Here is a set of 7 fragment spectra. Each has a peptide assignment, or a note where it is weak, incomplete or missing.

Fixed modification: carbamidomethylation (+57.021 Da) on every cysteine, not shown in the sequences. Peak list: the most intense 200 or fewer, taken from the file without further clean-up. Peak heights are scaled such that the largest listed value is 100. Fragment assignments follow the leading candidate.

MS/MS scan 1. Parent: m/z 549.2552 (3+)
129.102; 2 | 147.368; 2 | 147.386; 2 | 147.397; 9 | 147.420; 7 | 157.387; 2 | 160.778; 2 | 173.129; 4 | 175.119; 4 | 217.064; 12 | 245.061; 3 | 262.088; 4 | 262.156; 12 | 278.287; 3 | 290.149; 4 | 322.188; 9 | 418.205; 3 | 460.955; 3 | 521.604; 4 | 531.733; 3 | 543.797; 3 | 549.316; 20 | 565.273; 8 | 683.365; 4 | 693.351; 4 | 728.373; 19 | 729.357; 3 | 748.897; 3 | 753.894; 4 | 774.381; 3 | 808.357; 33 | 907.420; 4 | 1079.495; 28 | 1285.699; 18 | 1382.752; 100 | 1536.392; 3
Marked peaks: -
What it could be: no confident match

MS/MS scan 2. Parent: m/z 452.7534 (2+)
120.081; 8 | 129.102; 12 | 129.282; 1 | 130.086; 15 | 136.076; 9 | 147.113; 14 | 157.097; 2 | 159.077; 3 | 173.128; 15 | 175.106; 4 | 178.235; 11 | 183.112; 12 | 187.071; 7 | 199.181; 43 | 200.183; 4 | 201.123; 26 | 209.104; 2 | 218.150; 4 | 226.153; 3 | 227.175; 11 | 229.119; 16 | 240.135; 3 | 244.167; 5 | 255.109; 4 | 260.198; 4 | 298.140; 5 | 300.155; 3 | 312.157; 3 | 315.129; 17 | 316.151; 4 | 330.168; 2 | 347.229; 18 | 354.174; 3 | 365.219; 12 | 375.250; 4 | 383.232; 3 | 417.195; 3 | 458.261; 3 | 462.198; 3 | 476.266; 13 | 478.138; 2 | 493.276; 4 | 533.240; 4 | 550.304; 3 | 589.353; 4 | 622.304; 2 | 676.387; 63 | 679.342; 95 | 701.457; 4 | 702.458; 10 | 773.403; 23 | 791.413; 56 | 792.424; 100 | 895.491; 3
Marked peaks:
| m/z | ion |
|---|---|
| 129.102 | y1-H2O |
| 130.086 | y1-NH3 |
| 147.113 | y1 |
| 201.123 | a2 |
| 229.119 | b2 |
| 260.198 | y2 |
| 298.140 | b3-H2O |
| 312.157 | internal SLE-H2O |
| 316.151 | b3 |
| 330.168 | internal SLE |
| 347.229 | y3 |
| 417.195 | internal SLES |
| 458.261 | y4-H2O |
| 476.266 | y4 |
| 589.353 | y5 |
| 676.387 | y6 |
| 773.403 | y7-H2O |
| 791.413 | y7 |
What it could be: {"IDSLESLK": 0.99}

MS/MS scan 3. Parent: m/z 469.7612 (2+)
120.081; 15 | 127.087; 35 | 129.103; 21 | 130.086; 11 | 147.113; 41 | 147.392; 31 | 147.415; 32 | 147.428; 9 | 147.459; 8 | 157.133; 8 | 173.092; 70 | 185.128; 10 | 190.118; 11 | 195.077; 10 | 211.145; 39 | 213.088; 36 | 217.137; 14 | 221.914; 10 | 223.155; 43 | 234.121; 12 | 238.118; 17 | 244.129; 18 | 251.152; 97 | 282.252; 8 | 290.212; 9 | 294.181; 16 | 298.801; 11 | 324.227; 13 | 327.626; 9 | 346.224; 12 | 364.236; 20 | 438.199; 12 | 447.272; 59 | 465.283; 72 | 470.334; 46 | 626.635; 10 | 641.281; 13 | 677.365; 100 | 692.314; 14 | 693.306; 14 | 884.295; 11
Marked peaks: -
What it could be: unidentified

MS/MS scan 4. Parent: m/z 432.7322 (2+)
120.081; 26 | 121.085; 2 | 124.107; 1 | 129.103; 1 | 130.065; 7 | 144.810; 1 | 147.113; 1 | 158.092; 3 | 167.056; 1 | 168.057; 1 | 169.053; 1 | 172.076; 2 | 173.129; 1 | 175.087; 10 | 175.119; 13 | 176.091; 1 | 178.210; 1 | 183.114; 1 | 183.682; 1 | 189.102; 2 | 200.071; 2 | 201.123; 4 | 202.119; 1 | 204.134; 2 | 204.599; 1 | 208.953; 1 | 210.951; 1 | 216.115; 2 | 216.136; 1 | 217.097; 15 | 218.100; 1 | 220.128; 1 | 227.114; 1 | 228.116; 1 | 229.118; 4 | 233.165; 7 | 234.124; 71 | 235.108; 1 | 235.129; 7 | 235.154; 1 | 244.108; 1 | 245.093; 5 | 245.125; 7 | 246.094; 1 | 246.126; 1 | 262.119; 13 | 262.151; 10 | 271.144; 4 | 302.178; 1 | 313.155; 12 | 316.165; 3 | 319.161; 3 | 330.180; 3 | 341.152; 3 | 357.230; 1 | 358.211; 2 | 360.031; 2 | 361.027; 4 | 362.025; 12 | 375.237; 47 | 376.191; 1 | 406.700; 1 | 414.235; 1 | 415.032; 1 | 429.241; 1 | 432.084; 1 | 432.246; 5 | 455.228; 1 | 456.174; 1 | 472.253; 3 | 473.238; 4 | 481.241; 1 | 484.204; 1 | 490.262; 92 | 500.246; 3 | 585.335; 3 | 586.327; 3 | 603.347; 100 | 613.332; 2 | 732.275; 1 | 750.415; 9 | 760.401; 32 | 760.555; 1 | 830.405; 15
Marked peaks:
| m/z | ion |
|---|---|
| 120.081 | immonium F |
| 121.085 | immonium F M+1 |
| 158.092 | y1-NH3 |
| 173.129 | internal LS-CO |
| 175.119 | y1 |
| 183.114 | internal LS-H2O |
| 201.123 | internal LS |
| 229.118 | internal ID |
| 234.124 | a2 |
| 235.129 | a2 M+1 |
| 244.108 | b2-H2O |
| 245.093 | b2-NH3 |
| 245.125 | y2-NH3 |
| 246.094 | b2-NH3 M+1 |
| 246.126 | y2-NH3 M+1 |
| 262.119 | b2 |
| 262.151 | y2 |
| 302.178 | y5++ |
| 358.211 | y3-NH3 |
| 375.237 | y3 |
| 472.253 | y4-H2O |
| 473.238 | y4-NH3 |
| 490.262 | y4 |
| 585.335 | y5-H2O |
| 603.347 | y5 |
| 750.415 | y6 |
What it could be: {"NFIDLSR": 0.98}

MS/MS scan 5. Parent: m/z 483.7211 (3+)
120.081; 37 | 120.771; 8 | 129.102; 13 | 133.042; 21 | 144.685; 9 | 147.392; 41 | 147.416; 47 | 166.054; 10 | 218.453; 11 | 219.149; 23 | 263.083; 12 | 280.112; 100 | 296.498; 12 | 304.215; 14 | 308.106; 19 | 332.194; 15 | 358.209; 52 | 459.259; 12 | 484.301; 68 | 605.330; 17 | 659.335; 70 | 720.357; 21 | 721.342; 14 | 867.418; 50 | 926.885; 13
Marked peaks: -
What it could be: none found

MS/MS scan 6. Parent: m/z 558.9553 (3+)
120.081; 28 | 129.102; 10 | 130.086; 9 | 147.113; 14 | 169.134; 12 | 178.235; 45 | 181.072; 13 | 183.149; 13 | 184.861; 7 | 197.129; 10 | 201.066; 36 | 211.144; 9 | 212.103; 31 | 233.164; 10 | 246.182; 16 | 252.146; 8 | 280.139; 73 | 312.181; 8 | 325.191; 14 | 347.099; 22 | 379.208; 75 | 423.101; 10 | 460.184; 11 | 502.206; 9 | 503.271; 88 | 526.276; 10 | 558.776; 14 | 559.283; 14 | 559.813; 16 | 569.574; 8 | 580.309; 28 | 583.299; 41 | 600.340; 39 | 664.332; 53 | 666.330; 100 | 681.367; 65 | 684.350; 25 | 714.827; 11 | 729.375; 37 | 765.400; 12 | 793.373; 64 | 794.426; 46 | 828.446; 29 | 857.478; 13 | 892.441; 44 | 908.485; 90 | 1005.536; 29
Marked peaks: -
What it could be: no peptide assigned

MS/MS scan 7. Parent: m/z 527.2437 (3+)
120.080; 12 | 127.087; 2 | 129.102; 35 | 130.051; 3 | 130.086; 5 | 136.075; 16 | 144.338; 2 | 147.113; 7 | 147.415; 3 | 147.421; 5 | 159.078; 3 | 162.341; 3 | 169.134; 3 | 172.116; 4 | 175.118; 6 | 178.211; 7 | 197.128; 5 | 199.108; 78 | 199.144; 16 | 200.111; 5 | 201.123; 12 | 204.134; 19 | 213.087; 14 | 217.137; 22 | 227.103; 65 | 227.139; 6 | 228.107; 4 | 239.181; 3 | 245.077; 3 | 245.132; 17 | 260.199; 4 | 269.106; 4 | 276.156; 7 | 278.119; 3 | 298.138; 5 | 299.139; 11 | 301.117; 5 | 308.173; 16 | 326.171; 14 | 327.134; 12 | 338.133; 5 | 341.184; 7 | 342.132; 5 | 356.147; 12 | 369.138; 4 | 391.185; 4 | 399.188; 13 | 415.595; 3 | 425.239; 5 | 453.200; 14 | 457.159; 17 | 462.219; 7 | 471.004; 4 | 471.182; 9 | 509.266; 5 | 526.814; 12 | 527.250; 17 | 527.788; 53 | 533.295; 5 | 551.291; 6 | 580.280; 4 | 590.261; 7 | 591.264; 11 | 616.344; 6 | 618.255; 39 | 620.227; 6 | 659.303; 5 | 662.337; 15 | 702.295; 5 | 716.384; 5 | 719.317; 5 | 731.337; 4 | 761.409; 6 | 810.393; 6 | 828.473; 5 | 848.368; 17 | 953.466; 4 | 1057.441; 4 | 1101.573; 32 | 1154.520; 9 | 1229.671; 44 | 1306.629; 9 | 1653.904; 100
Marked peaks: -
What it could be: no reliable match

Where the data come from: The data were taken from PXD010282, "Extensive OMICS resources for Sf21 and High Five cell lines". Organisms in this study: Spodoptera frugiperda and Trichoplusia ni. Protease used: trypsin. Fragments with a clear isotope pattern were recalculated as singly charged ions.